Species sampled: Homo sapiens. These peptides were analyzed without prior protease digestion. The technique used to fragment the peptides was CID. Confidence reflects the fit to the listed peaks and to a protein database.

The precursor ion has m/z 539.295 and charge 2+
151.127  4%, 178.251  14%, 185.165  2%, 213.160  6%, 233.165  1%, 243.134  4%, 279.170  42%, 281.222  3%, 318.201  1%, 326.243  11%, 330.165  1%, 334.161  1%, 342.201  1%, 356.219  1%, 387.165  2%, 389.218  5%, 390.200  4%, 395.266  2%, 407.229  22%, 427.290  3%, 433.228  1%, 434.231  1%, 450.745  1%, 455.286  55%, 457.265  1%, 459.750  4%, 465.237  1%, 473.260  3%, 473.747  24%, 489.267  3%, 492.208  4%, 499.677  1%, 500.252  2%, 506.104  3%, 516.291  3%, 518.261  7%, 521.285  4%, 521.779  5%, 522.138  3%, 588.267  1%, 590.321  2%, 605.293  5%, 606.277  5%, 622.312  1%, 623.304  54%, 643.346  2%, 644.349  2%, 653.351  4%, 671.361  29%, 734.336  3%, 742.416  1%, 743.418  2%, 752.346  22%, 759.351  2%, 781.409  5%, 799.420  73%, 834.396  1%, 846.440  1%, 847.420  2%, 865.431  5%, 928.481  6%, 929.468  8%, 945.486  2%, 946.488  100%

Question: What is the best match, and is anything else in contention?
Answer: VLLESEQFL (very high, 99%)

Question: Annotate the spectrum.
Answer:
mz,ion
279.170,y2
407.229,y3
623.304,y5
752.346,y6
865.431,y7
213.160,b2
326.243,b3
455.286,b4
671.361,b6
799.420,b7
946.488,b8
389.218,y3-18
390.200,y3-17
518.261,y4-18
605.293,y5-18
606.277,y5-17
734.336,y6-18
847.420,y7-18
653.351,b6-18
781.409,b7-18
928.481,b8-18
929.468,b8-17
185.165,a2
427.290,a4
243.134,int(LE)
330.165,int(LES)
356.219,int(LLE)
492.208,int(SEQF)

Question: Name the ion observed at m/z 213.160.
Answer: m/z 213.160 = b2; the first 2 residues (VL), charge 1+.

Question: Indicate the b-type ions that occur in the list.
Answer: b2, b3, b4, b6, b7 and b8.

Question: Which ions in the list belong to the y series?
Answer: y2, y3, y5, y6 and y7.

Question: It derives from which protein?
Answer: Signal recognition particle 14 kDa protein (SRP14, P37108), residues 2 to 10.